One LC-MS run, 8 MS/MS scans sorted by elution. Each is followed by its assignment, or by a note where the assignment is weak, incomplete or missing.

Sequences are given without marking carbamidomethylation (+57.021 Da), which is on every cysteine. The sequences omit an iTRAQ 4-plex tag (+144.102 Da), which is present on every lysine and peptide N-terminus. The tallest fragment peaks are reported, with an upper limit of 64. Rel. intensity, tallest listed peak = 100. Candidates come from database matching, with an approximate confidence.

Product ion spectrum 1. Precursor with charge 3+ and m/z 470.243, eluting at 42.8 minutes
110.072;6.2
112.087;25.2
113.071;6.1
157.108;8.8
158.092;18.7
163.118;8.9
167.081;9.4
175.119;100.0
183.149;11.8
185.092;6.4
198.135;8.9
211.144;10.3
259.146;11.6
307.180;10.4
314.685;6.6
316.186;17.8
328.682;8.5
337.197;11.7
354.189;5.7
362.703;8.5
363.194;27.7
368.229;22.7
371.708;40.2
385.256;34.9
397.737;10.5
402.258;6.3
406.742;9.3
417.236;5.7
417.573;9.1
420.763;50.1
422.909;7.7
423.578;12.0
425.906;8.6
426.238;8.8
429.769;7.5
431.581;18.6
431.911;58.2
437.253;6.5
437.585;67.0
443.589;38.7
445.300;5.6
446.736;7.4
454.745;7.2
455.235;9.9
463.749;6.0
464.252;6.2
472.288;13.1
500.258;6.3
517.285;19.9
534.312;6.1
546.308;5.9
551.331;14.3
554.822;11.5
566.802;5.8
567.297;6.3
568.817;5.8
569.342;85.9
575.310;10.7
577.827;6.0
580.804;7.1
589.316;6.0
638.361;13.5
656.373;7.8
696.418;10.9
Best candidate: TRDRS[+79.9663]PSPLR, probability 0.99
Bonds covered: 7 of 9 | From protein: Calcium-regulated heat stable protein 1 (Carhsp1, Q9CR86)
Labelled peaks:
  175.119 y_1+
  385.256 y_3+
  472.288 y_4+
  569.342 y_5+
  402.258 b_2+
  517.285 b_3+
  259.146 b_3++
  337.197 b_4++
  157.108 y_1-H2O+
  158.092 y_1-NH3+
  368.229 y_3-NH3+
  551.331 y_5-H2O+
  638.361 y_6-H3PO4+
  397.737 y_7-H3PO4++
  500.258 b_3-NH3+
  328.682 b_4-NH3++
  371.708 b_5-H3PO4++
  463.749 b_7-H3PO4++
  568.817 b_9-H3PO4++
  437.585 parent-H3PO4+++
  167.081 internal-PS-H2O
  183.149 internal-PL-CO
  185.092 internal-PS
  211.144 internal-PL
  112.087 immonium R-NH3
  464.252 b_7-H3PO4++ M+1

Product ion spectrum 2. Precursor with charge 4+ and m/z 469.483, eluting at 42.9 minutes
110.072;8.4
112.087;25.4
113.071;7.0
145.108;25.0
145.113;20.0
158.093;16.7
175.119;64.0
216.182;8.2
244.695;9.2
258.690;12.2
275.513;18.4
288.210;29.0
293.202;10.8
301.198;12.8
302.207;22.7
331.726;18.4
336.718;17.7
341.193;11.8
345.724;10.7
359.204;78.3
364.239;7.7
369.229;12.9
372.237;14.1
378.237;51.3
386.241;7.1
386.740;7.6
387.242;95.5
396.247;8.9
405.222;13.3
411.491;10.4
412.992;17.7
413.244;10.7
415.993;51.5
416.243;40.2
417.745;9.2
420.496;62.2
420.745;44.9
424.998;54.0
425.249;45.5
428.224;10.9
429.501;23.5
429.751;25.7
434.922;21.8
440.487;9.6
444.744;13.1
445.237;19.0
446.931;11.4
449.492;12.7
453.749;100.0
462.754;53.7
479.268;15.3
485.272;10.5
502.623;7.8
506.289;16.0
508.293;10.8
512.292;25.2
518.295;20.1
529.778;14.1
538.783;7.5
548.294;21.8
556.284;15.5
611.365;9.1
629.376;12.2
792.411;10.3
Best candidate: VKSST[+79.9663]PPRQS[+79.9663]PSR, probability 0.60; alternatively VKSS[+79.9663]TPPRQS[+79.9663]PSR, probability 0.30; alternatively VKS[+79.9663]STPPRQS[+79.9663]PSR, probability 0.10
Positional isomers that this scan does not fully resolve.
From protein: Serine/arginine repetitive matrix protein 2 (Srrm2, Q8BTI8)
Labelled peaks (best match):
  175.119 y_1+
  359.204 y_3+
  258.690 b_2++
  302.207 b_3++
  345.724 b_4++
  158.093 y_1-NH3+
  341.193 y_3-H2O+
  428.224 y_4-H3PO4+
  556.284 y_5-H3PO4+
  405.222 y_7-H3PO4++
  453.749 y_8-H3PO4++
  293.202 b_3-H2O++
  336.718 b_4-H2O++
  387.242 b_5-H3PO4++
  216.182 a_1+
  112.087 immonium R-NH3
  145.108 cleaved tag

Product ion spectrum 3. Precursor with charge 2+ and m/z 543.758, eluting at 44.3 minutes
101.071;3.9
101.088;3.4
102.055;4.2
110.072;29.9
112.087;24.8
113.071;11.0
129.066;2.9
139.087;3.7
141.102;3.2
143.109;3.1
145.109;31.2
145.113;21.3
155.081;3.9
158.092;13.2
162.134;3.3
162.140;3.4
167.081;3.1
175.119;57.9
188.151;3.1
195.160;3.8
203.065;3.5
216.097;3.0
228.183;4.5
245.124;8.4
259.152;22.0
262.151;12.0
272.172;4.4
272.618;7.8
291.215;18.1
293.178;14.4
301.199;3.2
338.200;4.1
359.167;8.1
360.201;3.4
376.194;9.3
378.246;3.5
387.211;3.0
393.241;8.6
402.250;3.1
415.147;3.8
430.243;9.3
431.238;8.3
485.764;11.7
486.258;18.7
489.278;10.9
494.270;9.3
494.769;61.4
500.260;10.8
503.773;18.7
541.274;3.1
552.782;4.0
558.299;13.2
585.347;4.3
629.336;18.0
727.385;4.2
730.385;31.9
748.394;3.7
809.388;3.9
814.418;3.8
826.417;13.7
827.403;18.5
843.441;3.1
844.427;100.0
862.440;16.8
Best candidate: NTAS[+79.9663]LNSR, probability 0.99
Bonds covered: 7 of 7 | From protein: Krev interaction trapped protein 1 (Krit1, Q6S5J6)
Labelled peaks:
  175.119 y_1+
  262.151 y_2+
  376.194 y_3+
  489.278 y_4+
  259.152 b_1+
  360.201 b_2+
  431.238 b_3+
  158.092 y_1-NH3+
  245.124 y_2-NH3+
  359.167 y_3-NH3+
  558.299 y_5-H3PO4+
  629.336 y_6-H3PO4+
  730.385 y_7-H3PO4+
  500.260 b_4-H3PO4+
  727.385 b_6-H3PO4+
  814.418 b_7-H3PO4+
  494.769 parent-H3PO4++
  112.087 immonium R-NH3
  145.109 cleaved tag

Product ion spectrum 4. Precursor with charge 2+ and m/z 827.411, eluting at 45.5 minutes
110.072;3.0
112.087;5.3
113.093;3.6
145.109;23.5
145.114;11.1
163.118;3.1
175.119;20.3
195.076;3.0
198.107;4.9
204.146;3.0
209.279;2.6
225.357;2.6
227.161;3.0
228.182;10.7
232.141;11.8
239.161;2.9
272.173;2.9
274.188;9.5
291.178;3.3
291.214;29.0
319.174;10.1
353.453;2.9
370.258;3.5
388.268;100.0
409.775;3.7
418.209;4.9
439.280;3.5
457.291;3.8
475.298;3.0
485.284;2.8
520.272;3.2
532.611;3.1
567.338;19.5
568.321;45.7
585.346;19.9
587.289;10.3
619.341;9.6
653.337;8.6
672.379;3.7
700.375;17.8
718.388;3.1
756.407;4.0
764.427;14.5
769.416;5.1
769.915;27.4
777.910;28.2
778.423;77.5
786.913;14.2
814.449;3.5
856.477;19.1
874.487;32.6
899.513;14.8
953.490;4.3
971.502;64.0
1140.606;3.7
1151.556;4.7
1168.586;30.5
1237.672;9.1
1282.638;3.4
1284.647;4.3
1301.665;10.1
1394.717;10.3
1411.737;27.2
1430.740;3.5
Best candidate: SSPGNLRDQS[+79.9663]PK, probability 0.99
Bonds covered: 8 of 11 | From protein: Phostensin (Ppp1r18, Q8BQ30)
Labelled peaks:
  291.214 y_1+
  388.268 y_2+
  232.141 b_1+
  319.174 b_2+
  587.289 b_5+
  700.375 b_6+
  856.477 b_7+
  971.502 b_8+
  274.188 y_1-NH3+
  370.258 y_2-H2O+
  457.291 y_3-H3PO4+
  585.346 y_4-H3PO4+
  485.284 y_7-H3PO4++
  1237.672 y_10-H3PO4+
  619.341 y_10-H3PO4++
  953.490 b_8-H2O+
  1168.586 b_10-H3PO4+
  204.146 a_1+
  291.178 a_2+
  672.379 a_6+
  778.423 parent-H3PO4++
  653.337 internal-PGNLRD
  112.087 immonium R-NH3
  145.109 cleaved tag

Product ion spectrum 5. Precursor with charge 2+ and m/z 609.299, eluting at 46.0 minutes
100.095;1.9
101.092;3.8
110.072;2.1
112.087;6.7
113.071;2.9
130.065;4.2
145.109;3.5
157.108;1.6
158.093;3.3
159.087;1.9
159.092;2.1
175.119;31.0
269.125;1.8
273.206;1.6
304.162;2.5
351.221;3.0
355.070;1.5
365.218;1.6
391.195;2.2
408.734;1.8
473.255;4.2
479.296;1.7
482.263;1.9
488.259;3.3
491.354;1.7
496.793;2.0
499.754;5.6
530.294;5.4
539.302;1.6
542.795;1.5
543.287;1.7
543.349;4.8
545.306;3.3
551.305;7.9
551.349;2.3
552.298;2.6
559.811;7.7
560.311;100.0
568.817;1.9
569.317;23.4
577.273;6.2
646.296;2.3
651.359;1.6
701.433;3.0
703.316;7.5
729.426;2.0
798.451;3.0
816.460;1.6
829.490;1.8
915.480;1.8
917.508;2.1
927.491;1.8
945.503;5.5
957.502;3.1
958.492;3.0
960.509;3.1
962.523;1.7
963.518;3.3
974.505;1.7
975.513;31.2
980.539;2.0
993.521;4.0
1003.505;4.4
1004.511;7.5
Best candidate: KGS[+79.9663]WSER, probability 0.99
Bonds covered: 4 of 6 | From protein: Dedicator of cytokinesis protein 7 (Dock7, Q8R1A4)
Labelled peaks:
  175.119 y_1+
  304.162 y_2+
  391.195 y_3+
  577.273 y_4+
  157.108 y_1-H2O+
  158.093 y_1-NH3+
  646.296 y_5-H3PO4+
  703.316 y_6-H3PO4+
  543.349 b_3-H3PO4+
  729.426 b_4-H3PO4+
  365.218 b_4-H3PO4++
  816.460 b_5-H3PO4+
  408.734 b_5-H3PO4++
  945.503 b_6-H3PO4+
  473.255 b_6-H3PO4++
  560.311 parent-H3PO4++
  112.087 immonium R-NH3
  159.092 immonium W
  145.109 cleaved tag

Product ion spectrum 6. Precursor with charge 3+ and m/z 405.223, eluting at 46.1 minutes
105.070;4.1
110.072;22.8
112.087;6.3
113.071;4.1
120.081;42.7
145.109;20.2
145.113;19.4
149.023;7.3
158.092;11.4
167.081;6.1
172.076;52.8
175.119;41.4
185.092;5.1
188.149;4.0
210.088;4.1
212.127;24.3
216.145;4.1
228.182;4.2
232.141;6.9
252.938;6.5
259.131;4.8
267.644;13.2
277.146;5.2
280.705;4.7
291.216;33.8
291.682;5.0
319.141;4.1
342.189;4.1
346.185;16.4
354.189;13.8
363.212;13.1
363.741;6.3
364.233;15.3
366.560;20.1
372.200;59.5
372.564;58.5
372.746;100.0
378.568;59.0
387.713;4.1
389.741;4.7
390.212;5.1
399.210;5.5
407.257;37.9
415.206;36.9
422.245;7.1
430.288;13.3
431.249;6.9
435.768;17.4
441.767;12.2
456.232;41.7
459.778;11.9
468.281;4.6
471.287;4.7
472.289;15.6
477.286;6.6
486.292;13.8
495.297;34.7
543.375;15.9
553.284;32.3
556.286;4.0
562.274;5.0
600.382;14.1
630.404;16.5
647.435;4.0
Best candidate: ASS[+79.9663]PSLRK, probability 0.90; alternatively AS[+79.9663]SPSLRK, probability 0.10
Positional isomers that this scan does not fully resolve.
Bonds covered: 5 of 7 | From protein: LIM domain and actin-binding protein 1 (Lima1, Q9ERG0)
Labelled peaks (best match):
  291.216 y_1+
  280.705 y_3++
  647.435 y_4+
  372.746 y_5++
  216.145 b_1+
  430.288 y_2-NH3+
  543.375 y_3-NH3+
  630.404 y_4-NH3+
  363.741 y_5-H2O++
  364.233 y_5-NH3++
  407.257 y_6-H3PO4++
  372.200 b_3-H3PO4+
  556.286 b_5-H3PO4+
  188.149 a_1+
  372.564 parent-H3PO4+++
  112.087 immonium R-NH3
  145.109 cleaved tag

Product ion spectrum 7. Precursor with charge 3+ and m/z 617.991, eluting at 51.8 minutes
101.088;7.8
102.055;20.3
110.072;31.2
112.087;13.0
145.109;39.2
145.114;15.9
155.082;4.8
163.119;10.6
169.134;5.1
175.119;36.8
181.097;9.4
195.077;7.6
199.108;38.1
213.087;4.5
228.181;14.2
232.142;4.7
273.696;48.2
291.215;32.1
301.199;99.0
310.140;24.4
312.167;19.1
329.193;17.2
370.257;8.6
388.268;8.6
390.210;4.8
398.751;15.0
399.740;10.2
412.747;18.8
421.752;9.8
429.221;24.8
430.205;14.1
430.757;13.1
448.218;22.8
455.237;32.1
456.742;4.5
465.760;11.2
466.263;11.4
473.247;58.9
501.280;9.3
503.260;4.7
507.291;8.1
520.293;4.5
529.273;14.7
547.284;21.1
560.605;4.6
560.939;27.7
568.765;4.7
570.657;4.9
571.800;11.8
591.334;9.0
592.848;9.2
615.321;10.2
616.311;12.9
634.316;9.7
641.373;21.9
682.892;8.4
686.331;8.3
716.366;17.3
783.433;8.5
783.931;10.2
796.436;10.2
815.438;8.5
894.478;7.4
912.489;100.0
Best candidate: SGTT[+79.9663]PKPVTNATPGR, probability 0.98
Bonds covered: 11 of 14
Labelled peaks:
  175.119 y_1+
  329.193 y_3+
  501.280 y_5+
  615.321 y_6+
  716.366 y_7+
  815.438 y_8+
  912.489 y_9+
  592.848 y_10++
  641.373 y_11++
  232.142 b_1+
  390.210 b_3+
  312.167 y_3-NH3+
  894.478 y_9-H2O+
  682.892 y_12-H3PO4++
  473.247 b_4-H3PO4+
  421.752 b_6-H3PO4++
  112.087 immonium R-NH3
  145.109 cleaved tag

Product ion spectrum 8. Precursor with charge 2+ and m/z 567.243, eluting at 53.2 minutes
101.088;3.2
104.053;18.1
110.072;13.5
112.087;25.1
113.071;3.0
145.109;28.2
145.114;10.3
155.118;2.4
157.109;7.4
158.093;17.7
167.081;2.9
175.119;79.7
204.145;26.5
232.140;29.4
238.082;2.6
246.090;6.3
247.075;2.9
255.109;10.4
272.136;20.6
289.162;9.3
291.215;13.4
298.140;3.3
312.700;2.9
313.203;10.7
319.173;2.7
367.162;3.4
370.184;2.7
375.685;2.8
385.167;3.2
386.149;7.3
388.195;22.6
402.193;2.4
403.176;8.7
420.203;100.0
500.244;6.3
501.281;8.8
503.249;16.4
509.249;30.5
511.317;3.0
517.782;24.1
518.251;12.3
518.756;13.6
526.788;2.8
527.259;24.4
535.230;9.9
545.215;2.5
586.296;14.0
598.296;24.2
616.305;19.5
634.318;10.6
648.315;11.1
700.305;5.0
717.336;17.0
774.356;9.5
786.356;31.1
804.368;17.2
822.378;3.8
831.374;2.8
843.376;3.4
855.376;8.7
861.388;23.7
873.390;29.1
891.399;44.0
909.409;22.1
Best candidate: SSS[+79.9663]LDMNR, probability 0.99
Bonds covered: 7 of 7 | From protein: RalBP1-associated Eps domain-containing protein 1 (Reps1, O54916)
Labelled peaks:
  175.119 y_1+
  289.162 y_2+
  420.203 y_3+
  535.230 y_4+
  648.315 y_5+
  232.140 b_1+
  319.173 b_2+
  157.109 y_1-H2O+
  158.093 y_1-NH3+
  272.136 y_2-NH3+
  402.193 y_3-H2O+
  403.176 y_3-NH3+
  717.336 y_6-H3PO4+
  804.368 y_7-H3PO4+
  388.195 b_3-H3PO4+
  501.281 b_4-H3PO4+
  616.305 b_5-H3PO4+
  861.388 b_7-H3PO4+
  204.145 a_1+
  518.251 parent-H3PO4++
  246.090 internal-MN
  247.075 internal-DM
  104.053 immonium M
  112.087 immonium R-NH3
  145.109 cleaved tag
  518.756 parent-H3PO4++ M+1

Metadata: The analysed material came from Mus musculus. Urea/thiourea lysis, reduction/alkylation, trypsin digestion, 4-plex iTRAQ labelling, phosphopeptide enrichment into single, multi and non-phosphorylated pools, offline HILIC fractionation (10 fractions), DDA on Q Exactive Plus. Conditions of this sample: material: primary astrocytes; extract: singly phosphorylated peptides; fraction: 2. Protein cleavage by trypsin.